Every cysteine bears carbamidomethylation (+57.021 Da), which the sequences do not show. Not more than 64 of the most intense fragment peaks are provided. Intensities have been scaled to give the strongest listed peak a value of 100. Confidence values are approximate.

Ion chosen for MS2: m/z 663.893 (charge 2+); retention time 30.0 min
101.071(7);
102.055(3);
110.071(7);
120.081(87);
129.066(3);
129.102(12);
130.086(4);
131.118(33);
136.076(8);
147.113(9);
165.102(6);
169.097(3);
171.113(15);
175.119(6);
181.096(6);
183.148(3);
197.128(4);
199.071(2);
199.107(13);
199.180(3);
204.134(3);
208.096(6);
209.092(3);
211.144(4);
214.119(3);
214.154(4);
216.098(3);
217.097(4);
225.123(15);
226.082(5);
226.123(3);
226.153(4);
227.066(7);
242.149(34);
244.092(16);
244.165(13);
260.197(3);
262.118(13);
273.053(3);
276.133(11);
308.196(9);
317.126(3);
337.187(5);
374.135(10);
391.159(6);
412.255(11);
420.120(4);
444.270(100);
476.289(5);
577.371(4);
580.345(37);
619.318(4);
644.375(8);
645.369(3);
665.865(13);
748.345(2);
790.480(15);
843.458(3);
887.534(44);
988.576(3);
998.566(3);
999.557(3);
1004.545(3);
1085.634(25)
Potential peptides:
#1 LQPTPPIPAPAPK, very strong, 99%
Molecular formula: C63H103N15O16 | Intensity explained: 56% | Bond coverage: 8 of 12 | Protein: B-cell CLL/lymphoma 9 protein (BCL9, O00512) | Residues: 254-266 | Observed mass: 1325.771 Da
Assignments: 101.07 [Imm-Q] | 129.10 [y1-H2O] | 130.09 [y1-NH3] | 147.11 [y1] | 169.10 [PA internal] | 171.11 [PT-CO internal] | 181.10 [PT-H2O internal] | 183.15 [PI-CO internal] | 199.11 [PT internal] | 211.14 [PI internal] | 214.15 [a2] | 225.12 [b2-NH3] | 226.15 [y2-H2O] | 242.15 [b2] | 244.17 [y2] | 308.20 [PPI internal] | 337.19 [PAPA internal] | 412.26 [y4] | 444.27 [y9²⁺] | 476.29 [PPIPA internal] | 580.35 [y6] | 790.48 [y8] | 887.53 [y9] | 988.58 [y10] | 1085.63 [y11]

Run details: Organism: Homo sapiens. The sample: run type: fraction series; strain: HCCLM3; material: cells; health: hepatocellular carcinoma; method: Q Exactive, data-dependent LC-MS/MS. For these spectra the fragmentation method was HCD.